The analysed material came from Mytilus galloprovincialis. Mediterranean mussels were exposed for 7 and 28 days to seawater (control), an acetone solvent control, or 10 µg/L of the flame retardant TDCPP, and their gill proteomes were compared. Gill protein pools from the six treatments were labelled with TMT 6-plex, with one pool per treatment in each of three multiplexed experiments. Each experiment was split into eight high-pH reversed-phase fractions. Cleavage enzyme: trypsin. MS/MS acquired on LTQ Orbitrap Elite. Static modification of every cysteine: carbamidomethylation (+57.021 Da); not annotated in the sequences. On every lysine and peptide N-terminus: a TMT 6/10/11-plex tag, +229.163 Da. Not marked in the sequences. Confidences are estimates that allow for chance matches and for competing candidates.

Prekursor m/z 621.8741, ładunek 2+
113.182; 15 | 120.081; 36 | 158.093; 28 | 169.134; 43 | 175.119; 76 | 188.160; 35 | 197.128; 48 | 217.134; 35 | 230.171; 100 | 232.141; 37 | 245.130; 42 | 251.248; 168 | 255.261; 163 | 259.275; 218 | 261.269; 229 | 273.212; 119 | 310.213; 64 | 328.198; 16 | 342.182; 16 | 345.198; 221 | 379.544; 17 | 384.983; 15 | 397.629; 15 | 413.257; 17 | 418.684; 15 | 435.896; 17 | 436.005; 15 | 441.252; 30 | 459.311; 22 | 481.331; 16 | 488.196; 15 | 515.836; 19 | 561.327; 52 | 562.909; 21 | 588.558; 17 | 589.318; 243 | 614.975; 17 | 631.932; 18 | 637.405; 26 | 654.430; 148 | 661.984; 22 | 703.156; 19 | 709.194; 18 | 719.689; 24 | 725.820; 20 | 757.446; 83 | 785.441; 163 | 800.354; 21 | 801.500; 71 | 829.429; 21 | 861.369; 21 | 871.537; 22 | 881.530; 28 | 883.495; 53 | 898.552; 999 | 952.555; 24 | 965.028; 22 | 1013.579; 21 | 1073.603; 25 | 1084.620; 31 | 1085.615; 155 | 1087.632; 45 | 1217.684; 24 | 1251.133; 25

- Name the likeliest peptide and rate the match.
  DPFPVLIGR (confidence 0.99)

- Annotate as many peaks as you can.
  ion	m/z
Imm-F	120.081
y1-NH3	158.093
int. PV-CO	169.134
y1	175.119
int. PV	197.128
int. PF-CO	217.134
whole tag	230.171
y2	232.141
int. PF	245.130
int. PVL	310.213
y3-NH3	328.198
int. PFP	342.182
b1	345.198
int. PFPV	441.252
a3	561.327
b3	589.318
y6-NH3	637.405
y6	654.430
a5	757.446
b5	785.441
y7	801.500
y8-NH3	881.530
y8	898.552

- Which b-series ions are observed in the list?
  b1, b3 and b5.